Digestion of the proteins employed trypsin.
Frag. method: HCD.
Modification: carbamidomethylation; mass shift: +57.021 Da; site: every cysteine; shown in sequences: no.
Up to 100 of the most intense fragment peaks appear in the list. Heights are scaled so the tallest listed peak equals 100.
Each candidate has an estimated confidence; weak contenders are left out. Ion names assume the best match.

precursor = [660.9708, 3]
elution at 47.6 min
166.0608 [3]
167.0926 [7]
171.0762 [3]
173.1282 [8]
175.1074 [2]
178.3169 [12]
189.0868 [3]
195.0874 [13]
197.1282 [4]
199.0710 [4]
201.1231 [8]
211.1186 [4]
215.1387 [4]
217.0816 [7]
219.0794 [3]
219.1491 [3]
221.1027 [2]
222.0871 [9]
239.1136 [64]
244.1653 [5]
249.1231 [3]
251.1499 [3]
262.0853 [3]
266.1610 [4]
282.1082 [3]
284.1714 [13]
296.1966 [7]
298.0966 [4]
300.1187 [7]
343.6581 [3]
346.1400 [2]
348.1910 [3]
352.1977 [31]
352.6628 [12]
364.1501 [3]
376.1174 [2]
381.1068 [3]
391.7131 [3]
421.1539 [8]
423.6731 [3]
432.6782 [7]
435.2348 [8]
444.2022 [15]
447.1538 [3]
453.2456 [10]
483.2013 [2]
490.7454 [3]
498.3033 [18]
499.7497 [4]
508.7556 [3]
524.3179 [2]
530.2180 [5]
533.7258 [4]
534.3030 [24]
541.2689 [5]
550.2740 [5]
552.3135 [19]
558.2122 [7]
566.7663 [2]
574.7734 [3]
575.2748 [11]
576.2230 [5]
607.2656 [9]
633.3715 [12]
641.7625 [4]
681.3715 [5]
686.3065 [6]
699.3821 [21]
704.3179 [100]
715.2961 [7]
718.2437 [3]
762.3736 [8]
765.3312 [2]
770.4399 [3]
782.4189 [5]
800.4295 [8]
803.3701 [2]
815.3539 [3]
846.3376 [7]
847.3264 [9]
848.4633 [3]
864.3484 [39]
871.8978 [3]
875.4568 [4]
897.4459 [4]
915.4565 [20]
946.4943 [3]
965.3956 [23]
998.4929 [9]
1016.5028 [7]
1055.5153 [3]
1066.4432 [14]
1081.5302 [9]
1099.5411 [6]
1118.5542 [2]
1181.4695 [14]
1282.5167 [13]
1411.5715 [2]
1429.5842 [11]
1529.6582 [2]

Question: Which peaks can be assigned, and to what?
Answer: {"704.3179": "y5", "239.1136": "b2", "864.3484": "y6", "352.1977": "b3", "534.3030": "b5-18", "965.3956": "y7", "699.3821": "b6", "915.4565": "b8", "552.3135": "b5", "444.2022": "y3", "1181.4695": "y9", "1066.4432": "y8", "1282.5167": "y10", "284.1714": "y2", "352.6628": "y5(2+)", "1429.5842": "y11", "453.2456": "b4", "998.4929": "b9-18", "847.3264": "y6-17", "607.2656": "y4", "173.1282": "internal-TV-28", "201.1231": "internal-TV", "421.1539": "internal-CPY", "435.2348": "b4-18", "800.4295": "b7", "432.6782": "y6(2+)", "558.2122": "internal-PYCH", "1016.5028": "b9", "715.2961": "y11(2+)", "217.0816": "internal-TD", "1099.5411": "b10-18", "550.2740": "b10-18(2+)", "782.4189": "b7-18", "681.3715": "b6-18", "641.7625": "y10(2+)", "197.1282": "internal-IT-18", "211.1186": "a2", "215.1387": "internal-IT", "266.1610": "y2-18", "897.4459": "b8-18", "533.7258": "y8(2+)", "298.0966": "internal-CH", "199.0710": "internal-TD-18", "499.7497": "b9-18(2+)", "364.1501": "internal-FTD", "508.7556": "b9(2+)", "815.3539": "y13(2+)", "391.7131": "b7-18(2+)", "189.0868": "internal-TD-28", "262.0853": "internal-TC", "249.1231": "internal-FT", "871.8978": "y14(2+)", "348.1910": "internal-TVF", "251.1499": "internal-HI", "483.2013": "y7(2+)", "221.1027": "b2-18", "524.3179": "a5", "346.1400": "internal-FTD-18", "1411.5715": "y11-18"}

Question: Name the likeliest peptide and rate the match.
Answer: THITVFTDTTCPYCHK [firm, 99%]

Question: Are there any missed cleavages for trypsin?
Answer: No missed cleavages.

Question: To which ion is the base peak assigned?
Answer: mz=704.3179; ion=y5; description=the last 5 residues (PYCHK), charge 1+

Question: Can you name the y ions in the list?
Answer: y2, y3, y4, y5, y6, y7, y8, y9, y10, y11, y13 and y14.